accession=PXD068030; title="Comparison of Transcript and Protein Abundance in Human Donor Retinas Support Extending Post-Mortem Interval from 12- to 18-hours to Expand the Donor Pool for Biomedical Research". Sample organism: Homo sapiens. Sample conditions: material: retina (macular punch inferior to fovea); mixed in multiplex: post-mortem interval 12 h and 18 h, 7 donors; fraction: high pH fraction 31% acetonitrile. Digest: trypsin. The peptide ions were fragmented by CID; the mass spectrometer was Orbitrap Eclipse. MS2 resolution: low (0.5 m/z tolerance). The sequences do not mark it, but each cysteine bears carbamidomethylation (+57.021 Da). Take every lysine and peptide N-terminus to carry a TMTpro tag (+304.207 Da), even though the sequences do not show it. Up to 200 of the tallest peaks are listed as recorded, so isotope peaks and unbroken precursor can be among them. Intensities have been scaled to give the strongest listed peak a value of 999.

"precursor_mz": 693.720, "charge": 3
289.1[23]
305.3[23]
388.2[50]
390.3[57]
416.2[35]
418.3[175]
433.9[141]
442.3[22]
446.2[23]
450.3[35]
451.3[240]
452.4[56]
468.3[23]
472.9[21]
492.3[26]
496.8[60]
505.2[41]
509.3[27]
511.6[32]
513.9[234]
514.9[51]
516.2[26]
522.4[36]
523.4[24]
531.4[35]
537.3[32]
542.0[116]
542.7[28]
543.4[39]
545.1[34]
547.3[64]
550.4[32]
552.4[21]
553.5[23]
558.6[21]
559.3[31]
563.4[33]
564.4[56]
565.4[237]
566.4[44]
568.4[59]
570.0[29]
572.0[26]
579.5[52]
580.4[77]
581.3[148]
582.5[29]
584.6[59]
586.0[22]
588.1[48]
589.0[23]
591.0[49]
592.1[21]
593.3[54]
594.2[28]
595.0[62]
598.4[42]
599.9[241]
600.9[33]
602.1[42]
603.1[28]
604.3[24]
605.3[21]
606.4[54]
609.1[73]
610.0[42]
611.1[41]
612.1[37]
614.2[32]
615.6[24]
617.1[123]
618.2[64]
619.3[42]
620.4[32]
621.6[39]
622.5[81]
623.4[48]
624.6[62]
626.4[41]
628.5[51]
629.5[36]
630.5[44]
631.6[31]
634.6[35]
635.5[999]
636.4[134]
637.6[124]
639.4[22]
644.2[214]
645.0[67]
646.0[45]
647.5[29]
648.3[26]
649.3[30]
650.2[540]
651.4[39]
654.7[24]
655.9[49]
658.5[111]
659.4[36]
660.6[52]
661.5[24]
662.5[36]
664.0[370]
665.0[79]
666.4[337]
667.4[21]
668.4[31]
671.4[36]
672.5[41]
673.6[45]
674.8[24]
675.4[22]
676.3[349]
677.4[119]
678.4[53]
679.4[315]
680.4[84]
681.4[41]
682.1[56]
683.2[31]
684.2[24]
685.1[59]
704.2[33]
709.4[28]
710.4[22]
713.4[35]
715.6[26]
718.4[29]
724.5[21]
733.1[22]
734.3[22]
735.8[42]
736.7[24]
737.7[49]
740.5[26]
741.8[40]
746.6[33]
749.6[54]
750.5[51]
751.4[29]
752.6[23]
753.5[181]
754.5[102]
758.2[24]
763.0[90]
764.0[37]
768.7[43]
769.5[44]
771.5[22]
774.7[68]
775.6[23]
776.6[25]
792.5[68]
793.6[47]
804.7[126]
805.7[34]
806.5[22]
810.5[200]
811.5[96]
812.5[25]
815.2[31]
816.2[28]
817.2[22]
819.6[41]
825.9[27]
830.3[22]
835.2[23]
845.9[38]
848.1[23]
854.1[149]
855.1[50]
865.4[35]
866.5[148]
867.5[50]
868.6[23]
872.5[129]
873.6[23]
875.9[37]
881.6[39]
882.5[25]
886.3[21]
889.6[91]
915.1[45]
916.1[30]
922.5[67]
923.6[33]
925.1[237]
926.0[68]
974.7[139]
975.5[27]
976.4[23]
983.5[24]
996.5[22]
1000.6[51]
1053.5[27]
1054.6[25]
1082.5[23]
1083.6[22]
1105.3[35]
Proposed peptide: SITFLCGDAGPLAVAAVL - 90%
Mods: only the fixed ones; Calculated monoisotopic mass: 2078.1407 Da; Intensity explained: 24%; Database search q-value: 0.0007; Protein match: Glutathione S-transferase LANCL1 (LANCL1, O43813); Protein positions: 103-120; Precursor neutral mass: 2078.138 Da; Cleavage: one end was not made by the enzyme; Order not fixed by the main ion series: S1-T3, F4-L5, G7-A9, P11-A13
Ions assigned:
635.5,b9 2+
664.0,b10 2+
925.1,b16 2+
513.9,b6 2+
810.5,y9
753.5,y8 or b4
854.1,b14 2+
866.5,b5
433.9,b5 2+
974.7,b17 2+
804.7,b13 2+
811.5,y9 isotope
889.6,b15 2+
606.4,b3
867.5,b5 isotope